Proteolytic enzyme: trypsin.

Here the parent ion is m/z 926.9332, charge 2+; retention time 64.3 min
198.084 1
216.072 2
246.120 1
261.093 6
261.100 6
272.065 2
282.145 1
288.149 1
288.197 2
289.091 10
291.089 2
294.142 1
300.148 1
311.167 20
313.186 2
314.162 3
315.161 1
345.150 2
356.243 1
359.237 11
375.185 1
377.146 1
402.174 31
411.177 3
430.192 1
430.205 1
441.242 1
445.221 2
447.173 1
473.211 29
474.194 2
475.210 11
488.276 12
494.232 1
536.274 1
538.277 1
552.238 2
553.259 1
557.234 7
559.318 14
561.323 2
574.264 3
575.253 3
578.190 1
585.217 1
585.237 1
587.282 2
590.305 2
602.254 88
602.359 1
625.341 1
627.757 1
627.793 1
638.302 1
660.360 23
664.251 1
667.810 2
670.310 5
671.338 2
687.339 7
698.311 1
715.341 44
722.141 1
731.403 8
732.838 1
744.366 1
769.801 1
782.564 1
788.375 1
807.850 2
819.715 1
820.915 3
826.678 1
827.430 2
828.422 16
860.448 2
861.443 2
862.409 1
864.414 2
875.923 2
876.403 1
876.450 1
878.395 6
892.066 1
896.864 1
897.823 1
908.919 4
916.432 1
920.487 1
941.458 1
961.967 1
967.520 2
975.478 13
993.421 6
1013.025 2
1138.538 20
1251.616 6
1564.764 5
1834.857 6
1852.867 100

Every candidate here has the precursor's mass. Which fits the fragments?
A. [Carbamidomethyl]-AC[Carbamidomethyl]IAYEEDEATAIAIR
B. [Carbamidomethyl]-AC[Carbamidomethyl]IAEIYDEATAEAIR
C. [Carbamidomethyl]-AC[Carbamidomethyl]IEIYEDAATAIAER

The answer is B, [Carbamidomethyl]-AC[Carbamidomethyl]IAEIYDEATAEAIR. The matched b and y ions number 5 for A, 17 for B and 7 for C.

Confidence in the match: 0.90
Fragment annotation:
261.10 → a2
288.20 → y2
289.09 → b2
359.24 → y3
402.17 → b3
445.22 → a4
473.21 → b4
474.19 → int C[Carbamidomethyl]IAE
488.28 → y4
559.32 → y5
602.25 → b5
660.36 → y6
687.34 → a6
715.34 → b6
731.40 → y7
860.45 → y8
878.40 → b7
975.48 → y9
993.42 → b8
1138.54 → y10
1251.62 → y11
1564.76 → y14